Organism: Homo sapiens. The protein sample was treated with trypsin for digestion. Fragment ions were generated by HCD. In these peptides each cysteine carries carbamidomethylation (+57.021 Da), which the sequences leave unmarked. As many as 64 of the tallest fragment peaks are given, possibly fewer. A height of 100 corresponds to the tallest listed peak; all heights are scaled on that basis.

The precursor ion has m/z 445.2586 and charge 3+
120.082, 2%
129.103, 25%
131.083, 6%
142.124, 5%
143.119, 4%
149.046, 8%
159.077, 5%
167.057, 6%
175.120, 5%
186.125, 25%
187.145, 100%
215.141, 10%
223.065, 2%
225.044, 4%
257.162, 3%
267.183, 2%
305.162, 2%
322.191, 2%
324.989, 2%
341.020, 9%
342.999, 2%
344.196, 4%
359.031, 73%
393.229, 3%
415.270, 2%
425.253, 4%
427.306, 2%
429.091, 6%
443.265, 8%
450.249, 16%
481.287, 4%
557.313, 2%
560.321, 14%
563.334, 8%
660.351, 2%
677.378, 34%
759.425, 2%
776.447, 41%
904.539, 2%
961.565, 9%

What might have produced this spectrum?
TISAGKVNLGAFR - 99%

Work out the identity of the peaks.
175.120	y1+
322.191	y2+
393.229	y3+
450.249	y4+
563.334	y5+
677.378	y6+
776.447	y7+
904.539	y8+
961.565	y9+
481.287	y9++
560.321	y11++
215.141	b2+
305.162	y2-NH3+
660.351	y6-NH3+
759.425	y7-NH3+
187.145	a2+
131.083	internal SA-CO
159.077	internal SA
186.125	internal GK
257.162	internal AGK
344.196	internal SAGK
120.082	Imm-F

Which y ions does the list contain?
y1, y2, y3, y4, y5, y6, y7, y8, y9 and y11.

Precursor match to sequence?
theoretical_mz=445.2577; error=+1.9 ppm.